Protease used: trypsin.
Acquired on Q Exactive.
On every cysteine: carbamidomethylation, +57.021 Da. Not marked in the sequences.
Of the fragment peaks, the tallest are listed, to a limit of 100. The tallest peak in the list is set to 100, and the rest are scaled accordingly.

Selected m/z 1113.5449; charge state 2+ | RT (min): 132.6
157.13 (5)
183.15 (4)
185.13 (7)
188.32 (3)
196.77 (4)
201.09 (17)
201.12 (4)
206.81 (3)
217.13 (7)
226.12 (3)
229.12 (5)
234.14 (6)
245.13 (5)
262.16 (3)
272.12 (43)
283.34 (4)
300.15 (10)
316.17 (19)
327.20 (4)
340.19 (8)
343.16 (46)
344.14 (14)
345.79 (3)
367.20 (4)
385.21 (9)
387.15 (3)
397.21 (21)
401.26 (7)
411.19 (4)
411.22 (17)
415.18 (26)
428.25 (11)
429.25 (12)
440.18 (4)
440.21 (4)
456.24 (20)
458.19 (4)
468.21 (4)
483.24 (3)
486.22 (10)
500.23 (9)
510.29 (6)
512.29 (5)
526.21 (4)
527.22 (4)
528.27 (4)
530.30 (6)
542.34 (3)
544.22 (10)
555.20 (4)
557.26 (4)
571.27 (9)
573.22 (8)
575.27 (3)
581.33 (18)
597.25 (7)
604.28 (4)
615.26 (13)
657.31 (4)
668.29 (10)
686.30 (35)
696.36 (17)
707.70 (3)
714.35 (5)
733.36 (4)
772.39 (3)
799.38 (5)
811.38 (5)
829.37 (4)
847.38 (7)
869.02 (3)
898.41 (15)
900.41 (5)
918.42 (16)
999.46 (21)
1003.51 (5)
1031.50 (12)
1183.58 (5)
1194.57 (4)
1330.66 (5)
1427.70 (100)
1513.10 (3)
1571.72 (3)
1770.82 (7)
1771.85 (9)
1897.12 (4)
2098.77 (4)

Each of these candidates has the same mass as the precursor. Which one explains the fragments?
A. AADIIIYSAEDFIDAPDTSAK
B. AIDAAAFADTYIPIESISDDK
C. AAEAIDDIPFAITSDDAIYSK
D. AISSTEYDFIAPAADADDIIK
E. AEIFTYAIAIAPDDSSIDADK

Answer: C

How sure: confident
Peak identities: 157.13 -> int(AI-CO), 185.13 -> int(AI), 201.09 -> int(AE), 201.12 -> int(ID-CO), 217.13 -> int(PF-CO), 229.12 -> int(ID), 234.14 -> y2, 245.13 -> int(PF), 272.12 -> b3, 300.15 -> int(AID), 316.17 -> int(PFA), 343.16 -> b4, 344.14 -> int(IDD), 385.21 -> int(AEAI), 397.21 -> y3, 415.18 -> int(AIDD), 428.25 -> a5, 429.25 -> int(IPFA), 456.24 -> b5, 510.29 -> y4, 530.30 -> int(PFAIT), 571.27 -> b6, 581.33 -> y5, 657.31 -> y12-NH3++, 668.29 -> b7-H2O, 686.30 -> b7, 696.36 -> y6, 714.35 -> y13++, 799.38 -> b8, 811.38 -> y7, 898.41 -> y8, 999.46 -> y9, 1183.58 -> y11, 1330.66 -> y12, 1427.70 -> y13